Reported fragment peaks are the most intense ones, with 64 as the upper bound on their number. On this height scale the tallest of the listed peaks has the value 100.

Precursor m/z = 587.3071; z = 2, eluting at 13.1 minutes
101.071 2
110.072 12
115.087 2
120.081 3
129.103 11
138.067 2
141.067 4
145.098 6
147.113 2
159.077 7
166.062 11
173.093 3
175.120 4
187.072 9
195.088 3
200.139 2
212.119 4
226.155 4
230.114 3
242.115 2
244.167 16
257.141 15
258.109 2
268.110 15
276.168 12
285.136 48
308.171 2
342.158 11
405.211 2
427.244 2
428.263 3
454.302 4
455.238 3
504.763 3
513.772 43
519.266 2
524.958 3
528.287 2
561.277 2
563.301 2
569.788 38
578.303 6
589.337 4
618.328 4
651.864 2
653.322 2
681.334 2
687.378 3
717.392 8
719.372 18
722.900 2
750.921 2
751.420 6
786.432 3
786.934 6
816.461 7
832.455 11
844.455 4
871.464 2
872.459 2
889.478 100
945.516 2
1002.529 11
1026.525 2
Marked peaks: {"175.120": "y1 +R", "276.168": "y2 +T", "405.211": "y3 +E", "618.328": "y5 +NV", "719.372": "y6 +T", "832.455": "y7 +L", "889.478": "y8 +G", "513.772": "y9^2+ +H", "285.136": "b2 +FH", "342.158": "b3 +G", "455.238": "b4 +L", "871.464": "y8-H2O", "872.459": "y8-NH3", "504.763": "y9-H2O^2+", "257.141": "a2", "427.244": "a4", "578.303": "p-H2O^2+", "195.088": "internal-HG", "308.171": "internal-HGL", "110.072": "Imm-H", "120.081": "Imm-F"}
Putative peptide: FHGLTNVETR
Est. probability: 0.99
Monoisotopic mass: 1172.5938 Da
Precursor mass error: +5.0 ppm
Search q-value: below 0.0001
Protein match: Lysine--tRNA ligase (lysS, A0A8S0W1U6)
Protein positions: 139-148
Taxon: Acididesulfobacillus acetoxydans
Precursor neutral mass: 1172.600 Da
Residues the ladder does not order: N6-V7
Likely interfering peptide: TAGEVQTLAER (2+, m/z 587.81): b2 173.093, b3 230.114, y5 589.337, y6 717.392, y7 816.461, y9 1002.529

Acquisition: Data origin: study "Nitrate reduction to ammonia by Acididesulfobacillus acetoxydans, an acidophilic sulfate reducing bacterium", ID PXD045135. Source organism: Acididesulfobacillus acetoxydans. The sample: strain: DSM 29876; material: cells; medium: anoxic basal medium with glycerol and yeast extract; time: mid-exponential phase; treatment: sulfate as electron acceptor (20 mM sulfate). Digestion was done with trypsin. The instrument in this experiment was Orbitrap Exploris 480; ions were fragmented by HCD.